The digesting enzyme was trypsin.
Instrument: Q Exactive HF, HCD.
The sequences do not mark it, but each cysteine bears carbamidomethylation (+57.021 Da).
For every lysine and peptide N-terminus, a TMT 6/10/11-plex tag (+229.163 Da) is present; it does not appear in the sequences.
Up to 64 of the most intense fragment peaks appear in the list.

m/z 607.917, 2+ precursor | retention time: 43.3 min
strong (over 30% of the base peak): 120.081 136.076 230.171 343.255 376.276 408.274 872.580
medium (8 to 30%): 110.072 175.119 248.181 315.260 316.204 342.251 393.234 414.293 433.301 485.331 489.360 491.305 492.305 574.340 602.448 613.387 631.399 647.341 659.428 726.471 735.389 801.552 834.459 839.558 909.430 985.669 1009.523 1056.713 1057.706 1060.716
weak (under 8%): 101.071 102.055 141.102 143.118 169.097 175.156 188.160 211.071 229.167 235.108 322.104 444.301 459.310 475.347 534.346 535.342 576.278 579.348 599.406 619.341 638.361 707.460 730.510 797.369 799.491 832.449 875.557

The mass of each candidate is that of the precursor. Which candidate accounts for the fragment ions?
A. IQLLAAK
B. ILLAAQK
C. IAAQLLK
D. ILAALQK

Choose C, IAAQLLK.

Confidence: high, 99%
Fragment ions: intact tag (230.171); y1 (376.276); b1 (343.255); y6 (872.580); y2 (489.360); a1 (315.260); b2 (414.293); b4 (613.387); b5 (726.471); b3 (485.331); y5 (801.552); y3 (602.448); b6 (839.558); y4 (730.510); imm Q (101.071); precursor-NH3++ (599.406)